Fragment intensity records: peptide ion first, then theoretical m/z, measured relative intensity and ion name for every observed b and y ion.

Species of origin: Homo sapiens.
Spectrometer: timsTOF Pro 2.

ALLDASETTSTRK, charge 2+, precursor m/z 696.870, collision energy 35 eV
1. 298.2125   209 b3
2. 404.2616   483 y3
3. 413.2395   148 b4
4. 484.2766   339 b5
5. 491.2936   409 y4
6. 571.3086   230 b6
7. 592.3413   296 y5
8. 693.3890   191 y6
9. 822.4316   309 y7
10. 909.4636   1000 y8
11. 980.5007   270 y9
12. 1095.5277   665 y10
13. 1208.6117   313 y11

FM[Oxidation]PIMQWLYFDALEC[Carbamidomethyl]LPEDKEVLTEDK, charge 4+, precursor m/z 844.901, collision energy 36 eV
1. 505.2479   366 b4
2. 636.2884   576 b5
3. 651.8248   593 y11++
4. 764.3470   866 b6
5. 788.3821   826 y13++
6. 852.9034   564 y14++
7. 909.4455   587 y15++
8. 944.9641   541 y16++
9. 950.4263   622 b7
10. 961.5201   896 y8
11. 1002.4775   1000 y17++
12. 1063.5104   494 b8
13. 1076.0117   564 y18++
14. 1076.5470   599 y9
15. 1157.5435   727 y19++
16. 1205.5896   471 y10
17. 1214.0854   663 y20++
18. 1226.5737   506 b9
19. 1302.6423   471 y11
20. 1415.7264   285 y12
21. 1575.7571   192 y13

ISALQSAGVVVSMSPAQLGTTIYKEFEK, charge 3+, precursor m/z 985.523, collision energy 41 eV
1. 272.1605   324 b3
2. 385.2445   588 b4
3. 513.3031   426 b5
4. 671.3723   588 b7
5. 728.3937   392 b8
6. 764.4063   628 y13++
7. 812.9327   1000 y14++
8. 827.4622   521 b9
9. 843.4247   453 y6
10. 856.4487   689 y15++
11. 965.4850   838 y17++
12. 1015.0192   514 y18++
13. 1057.5564   149 y8
14. 1064.5533   602 y19++
15. 1142.5983   683 y21++
16. 1178.1168   648 y22++
17. 1215.6256   446 y10
18. 1221.6329   919 y23++
19. 1243.6715   426 b13
20. 1285.6622   602 y24++
21. 1377.7228   358 y26++
22. 1404.7280   446 b27++

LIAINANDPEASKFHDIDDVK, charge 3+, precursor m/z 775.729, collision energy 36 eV
1. 227.1754   802 b2
2. 246.1812   500 y2
3. 298.2125   419 b3
4. 361.2082   570 y3
5. 411.2966   378 b4
6. 421.2061   599 y7++
7. 476.2351   541 y4
8. 525.3395   523 b5
9. 589.3192   256 y5
10. 602.3038   668 y10++
11. 669.3566   529 b13++
12. 704.3461   413 y6
13. 710.4196   227 b7
14. 750.8701   453 y13++
15. 808.3835   674 y14++
16. 825.4465   570 b8
17. 865.4050   483 y15++
18. 900.9236   1000 y16++
19. 957.9451   360 y17++
20. 1014.4871   954 y18++
21. 1040.5027   238 b19++
22. 1050.0056   860 y19++
23. 1106.5476   221 y20++

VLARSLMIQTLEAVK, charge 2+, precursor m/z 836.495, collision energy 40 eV
1. 317.2183   756 y3
2. 446.2609   895 y4
3. 559.3450   528 y5
4. 640.4141   1000 b6
5. 660.3926   504 y6
6. 771.4545   691 b7
7. 788.4512   537 y7
8. 884.5386   918 b8
9. 901.5353   276 y8
10. 1012.5972   309 b9
11. 1113.6449   276 b10
12. 1426.8086   602 b13
13. 1525.8771   675 b14

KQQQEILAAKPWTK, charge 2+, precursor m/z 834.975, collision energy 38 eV
1. 531.2925   724 y4
2. 642.3206   802 b5
3. 659.3875   733 y5
4. 801.4617   922 y7
5. 868.4887   1000 b7
6. 914.5458   526 y8
7. 939.5258   561 b8
8. 1010.5629   811 b9
9. 1027.6299   526 y9
10. 1138.6578   931 b10
11. 1235.7107   276 b11
12. 1284.7311   250 y11
13. 1412.7897   811 y12

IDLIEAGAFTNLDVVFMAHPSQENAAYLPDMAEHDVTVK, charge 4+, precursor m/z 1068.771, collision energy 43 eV
1. 342.2024   780 b3
2. 455.2864   789 b4
3. 584.3290   561 b5
4. 621.2952   878 y11++
5. 655.3661   602 b6
6. 712.3876   463 b7
7. 783.4247   561 b8
8. 887.4274   862 y16++
9. 930.4931   593 b9
10. 1029.5034   610 y9
11. 1029.5219   1000 b19++
12. 1031.5408   415 b10
13. 1108.0204   553 y20++
14. 1145.5837   895 b11
15. 1176.5499   545 y21++
16. 1241.5830   488 y11
17. 1258.6677   943 b12
18. 1351.1229   667 y24++
19. 1354.6671   195 y12
20. 1687.8073   293 b31++

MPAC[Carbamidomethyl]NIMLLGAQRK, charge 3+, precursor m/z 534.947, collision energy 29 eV
1. 280.1692   510 y5++
2. 336.7112   531 y6++
3. 393.2532   851 y7++
4. 431.2725   387 y3
5. 458.7735   1000 y8++
6. 502.3096   583 y4
7. 559.3311   943 y5
8. 572.3370   258 y10++
9. 574.2112   572 b5
10. 652.3523   232 y11++
11. 672.4152   546 y6
12. 687.2953   830 b6
13. 687.8708   855 y12++
14. 728.8647   706 b13++
15. 736.3972   706 y13++
16. 785.4992   469 y7
17. 818.3358   510 b7
18. 916.5397   366 y8
19. 931.4198   113 b8
20. 1029.6238   52 y9
21. 1143.6666   531 y10

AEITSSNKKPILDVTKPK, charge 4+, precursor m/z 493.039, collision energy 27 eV
1. 314.1711   885 b3
2. 415.2187   719 b4
3. 473.3082   1000 y4
4. 505.8159   921 y9++
5. 569.8633   950 y10++
6. 572.3766   619 y5
7. 585.3299   684 b11++
8. 687.4036   842 y6
9. 703.3257   324 b7
10. 734.4483   849 y13++
11. 777.9643   655 y14++
12. 800.4876   798 y7
13. 828.4882   871 y15++
14. 912.0173   604 b17++
15. 1010.6245   755 y9
16. 1138.7195   439 y10

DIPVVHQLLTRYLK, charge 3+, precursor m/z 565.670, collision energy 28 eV
1. 326.1711   129 b3
2. 397.2502   138 y6++
3. 423.2602   86 y3
4. 517.8215   94 y8++
5. 586.3510   172 y9++
6. 635.8851   161 y10++
7. 636.8748   115 b11++
8. 680.4090   119 y5
9. 685.4194   240 y11++
10. 733.9457   1000 y12++
11. 774.9485   44 b13++
12. 793.4930   67 y6
13. 902.5094   34 b8
14. 906.5771   106 y7
15. 1171.6946   59 y9
16. 1270.7631   83 y10

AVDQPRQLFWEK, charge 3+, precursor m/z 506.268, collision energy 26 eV
1. 276.1554   172 y2
2. 286.1397   136 b3
3. 414.1983   203 b4
4. 462.2347   136 y3
5. 511.2511   116 b5
6. 552.3035   169 y8++
7. 609.3031   180 y4
8. 616.3328   158 y9++
9. 667.3522   171 b6
10. 673.8462   1000 y10++
11. 723.3804   204 y11++
12. 908.4948   146 b8
13. 1055.5632   55 b9
14. 1103.5996   139 y8